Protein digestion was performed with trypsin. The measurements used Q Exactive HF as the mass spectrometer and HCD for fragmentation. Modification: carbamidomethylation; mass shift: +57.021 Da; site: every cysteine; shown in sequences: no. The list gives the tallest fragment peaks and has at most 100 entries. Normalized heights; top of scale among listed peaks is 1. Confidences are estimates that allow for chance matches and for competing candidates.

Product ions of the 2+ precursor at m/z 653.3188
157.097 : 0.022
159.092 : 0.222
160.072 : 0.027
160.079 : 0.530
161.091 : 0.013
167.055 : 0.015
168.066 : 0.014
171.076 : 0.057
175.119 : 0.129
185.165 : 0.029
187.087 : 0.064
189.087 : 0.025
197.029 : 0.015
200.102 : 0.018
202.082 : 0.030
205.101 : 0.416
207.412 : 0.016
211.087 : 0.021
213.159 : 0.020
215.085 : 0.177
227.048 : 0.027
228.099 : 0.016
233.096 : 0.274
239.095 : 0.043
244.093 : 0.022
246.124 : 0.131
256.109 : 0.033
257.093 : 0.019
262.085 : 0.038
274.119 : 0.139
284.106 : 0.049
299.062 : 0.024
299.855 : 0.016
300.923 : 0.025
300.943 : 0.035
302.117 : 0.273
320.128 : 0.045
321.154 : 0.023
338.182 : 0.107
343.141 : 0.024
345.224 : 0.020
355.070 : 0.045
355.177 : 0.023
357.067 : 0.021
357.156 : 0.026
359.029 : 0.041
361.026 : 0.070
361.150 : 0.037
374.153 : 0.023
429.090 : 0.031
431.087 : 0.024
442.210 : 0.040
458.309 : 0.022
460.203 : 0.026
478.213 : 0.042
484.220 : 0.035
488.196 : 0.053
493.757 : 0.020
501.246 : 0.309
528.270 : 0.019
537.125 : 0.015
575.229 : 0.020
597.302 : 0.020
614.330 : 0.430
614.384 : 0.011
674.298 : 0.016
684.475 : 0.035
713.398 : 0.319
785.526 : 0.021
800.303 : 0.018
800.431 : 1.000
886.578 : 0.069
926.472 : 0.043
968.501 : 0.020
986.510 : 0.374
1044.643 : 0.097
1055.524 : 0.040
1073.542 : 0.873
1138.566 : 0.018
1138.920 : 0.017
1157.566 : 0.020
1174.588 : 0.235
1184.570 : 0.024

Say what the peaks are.
175.119 → y1 +R
338.182 → y2 +Y
501.246 → y3 +Y
614.330 → y4 +I
713.398 → y5 +V
800.431 → y6 +S
986.510 → y7 +W
493.757 → y7++
1073.542 → y8 +S
1174.588 → y9 +T
233.096 → b2 +MT
320.128 → b3 +S
321.154 → y2-NH3
484.220 → y3-NH3
597.302 → y4-NH3
968.501 → y7-H2O
1055.524 → y8-H2O
528.270 → y8-H2O++
1157.566 → y9-NH3
215.085 → b2-H2O
302.117 → b3-H2O
488.196 → b4-H2O
575.229 → b5-H2O
674.298 → b6-H2O
205.101 → a2
161.091 → internal-TS-CO
171.076 → internal-TS-H2O
185.165 → internal-VI-CO
189.087 → internal-TS
213.159 → internal-VI
246.124 → internal-SW-CO
256.109 → internal-SW-H2O
274.119 → internal-SW
343.141 → internal-SWS-H2O
361.150 → internal-SWS
159.092 → W immonium

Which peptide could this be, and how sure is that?
MTSWSVIYYR
How sure: 99%
Likely co-fragmented peptide: TCGTTTLLLGLR, 2+, precursor 653.36. Ions: b2 262.085, y3 345.224, y4 458.309, y6 684.475, y7 785.526, y8 886.578, y10 1044.643